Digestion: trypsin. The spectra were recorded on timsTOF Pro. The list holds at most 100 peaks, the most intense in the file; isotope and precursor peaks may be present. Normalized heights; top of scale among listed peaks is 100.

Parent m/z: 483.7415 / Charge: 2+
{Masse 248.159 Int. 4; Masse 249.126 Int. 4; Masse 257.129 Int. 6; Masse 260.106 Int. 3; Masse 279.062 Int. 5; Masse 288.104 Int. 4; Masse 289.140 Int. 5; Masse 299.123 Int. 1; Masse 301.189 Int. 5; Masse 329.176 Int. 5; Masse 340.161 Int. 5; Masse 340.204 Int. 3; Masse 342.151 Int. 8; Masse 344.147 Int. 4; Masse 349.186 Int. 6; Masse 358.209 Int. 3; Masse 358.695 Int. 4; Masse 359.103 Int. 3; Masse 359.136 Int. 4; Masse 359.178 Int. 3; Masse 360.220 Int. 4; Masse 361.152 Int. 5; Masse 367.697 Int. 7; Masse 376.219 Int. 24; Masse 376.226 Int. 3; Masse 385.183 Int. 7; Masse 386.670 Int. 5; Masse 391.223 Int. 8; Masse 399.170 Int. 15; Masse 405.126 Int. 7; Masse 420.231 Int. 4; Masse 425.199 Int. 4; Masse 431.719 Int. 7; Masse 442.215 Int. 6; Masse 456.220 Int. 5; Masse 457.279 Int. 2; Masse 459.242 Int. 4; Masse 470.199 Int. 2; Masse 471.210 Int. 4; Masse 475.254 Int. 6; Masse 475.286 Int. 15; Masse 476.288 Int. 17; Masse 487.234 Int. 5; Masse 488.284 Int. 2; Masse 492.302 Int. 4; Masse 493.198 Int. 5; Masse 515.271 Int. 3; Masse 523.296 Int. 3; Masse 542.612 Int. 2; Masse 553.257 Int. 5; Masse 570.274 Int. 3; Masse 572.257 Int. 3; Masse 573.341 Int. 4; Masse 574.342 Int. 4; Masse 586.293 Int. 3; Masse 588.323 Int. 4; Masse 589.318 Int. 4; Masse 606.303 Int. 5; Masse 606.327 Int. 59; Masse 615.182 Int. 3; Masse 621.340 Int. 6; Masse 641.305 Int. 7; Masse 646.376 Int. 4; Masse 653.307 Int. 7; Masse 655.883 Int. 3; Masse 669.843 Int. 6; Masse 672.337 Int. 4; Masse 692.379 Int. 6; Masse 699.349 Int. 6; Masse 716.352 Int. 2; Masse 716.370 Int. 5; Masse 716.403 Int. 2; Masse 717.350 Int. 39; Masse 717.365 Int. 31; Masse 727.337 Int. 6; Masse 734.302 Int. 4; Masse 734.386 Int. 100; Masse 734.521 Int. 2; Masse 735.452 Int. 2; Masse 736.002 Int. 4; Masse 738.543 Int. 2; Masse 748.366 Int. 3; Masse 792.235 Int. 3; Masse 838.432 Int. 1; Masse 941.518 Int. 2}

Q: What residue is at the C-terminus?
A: K = lysine.

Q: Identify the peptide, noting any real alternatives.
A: TMQMVGATK
ID confidence: almost certain

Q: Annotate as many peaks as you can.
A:
y2: 248.159
y4: 376.219
y5: 475.286
y6: 606.327
y7: 734.386
y7^2: 367.697
b3: 361.152
y3-H2O: 301.189
y4-H2O: 358.209
y5-H2O: 457.279
y6-H2O: 588.323
y7-H2O: 716.370
y7-NH3: 717.365
y7-H2O^2: 358.695
internal-MQ: 260.106

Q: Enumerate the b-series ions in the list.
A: b3.

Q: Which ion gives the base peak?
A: m/z 734.386, ion y7, the last 7 residues (QMVGATK), charge 1+.

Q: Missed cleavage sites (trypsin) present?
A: No, none.